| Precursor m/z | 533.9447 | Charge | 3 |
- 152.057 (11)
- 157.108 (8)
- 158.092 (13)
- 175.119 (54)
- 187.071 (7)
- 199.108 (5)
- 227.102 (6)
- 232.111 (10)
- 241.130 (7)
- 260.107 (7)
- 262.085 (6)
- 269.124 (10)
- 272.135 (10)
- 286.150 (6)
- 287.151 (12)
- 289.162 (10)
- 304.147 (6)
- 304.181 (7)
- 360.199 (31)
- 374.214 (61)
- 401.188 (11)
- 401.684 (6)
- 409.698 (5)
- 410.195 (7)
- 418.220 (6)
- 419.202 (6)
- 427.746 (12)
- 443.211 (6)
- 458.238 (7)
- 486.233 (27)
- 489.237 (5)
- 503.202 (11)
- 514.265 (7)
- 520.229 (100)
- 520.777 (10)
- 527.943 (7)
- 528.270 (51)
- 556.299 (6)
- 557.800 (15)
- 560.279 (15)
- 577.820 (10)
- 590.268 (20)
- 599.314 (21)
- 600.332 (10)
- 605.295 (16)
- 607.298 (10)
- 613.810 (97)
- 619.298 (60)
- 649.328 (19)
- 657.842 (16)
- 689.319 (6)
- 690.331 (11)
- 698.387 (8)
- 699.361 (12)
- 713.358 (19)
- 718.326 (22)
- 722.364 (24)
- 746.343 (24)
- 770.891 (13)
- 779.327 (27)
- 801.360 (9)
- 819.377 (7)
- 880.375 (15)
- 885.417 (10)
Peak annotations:
613.810,b11++
374.214,y3+
175.119,y1+
528.270,p-NH3+++
486.233,b4+
722.364,y13++
746.343,y7+
599.314,b5+
713.358,b13++
649.328,b12++
605.295,b11-NH3++
657.842,y12++
560.279,y5+
557.800,y10++
158.092,y1-NH3+
427.746,b7++
520.777,b9++
269.124,b2-NH3+
885.417,y8-NH3+
157.108,y1-H2O+
698.387,b6+
187.071,internal GE
458.238,a4+
527.943,p-H2O+++
286.150,b2+
443.211,y8-NH3++
689.319,y6+
556.299,b10++
489.237,y4+
Sequences that fit:
- REAEIVRGEADAQR | near certain, 99%
PTMs: none
Chemical formula: C64H110N24O24
Calculated monoisotopic mass: 1598.8125 Da
Share of listed intensity explained: 53%
Organism: Ruegeria pomeroyi

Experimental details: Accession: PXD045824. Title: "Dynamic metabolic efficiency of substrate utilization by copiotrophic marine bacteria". The study's record names Alteromonas macleodii and Ruegeria pomeroyi DSS-3. Sample conditions: strain: DSS-3; material: cells; medium: glucose + acetate. The digest was prepared with trypsin. Which instrument? Orbitrap Fusion.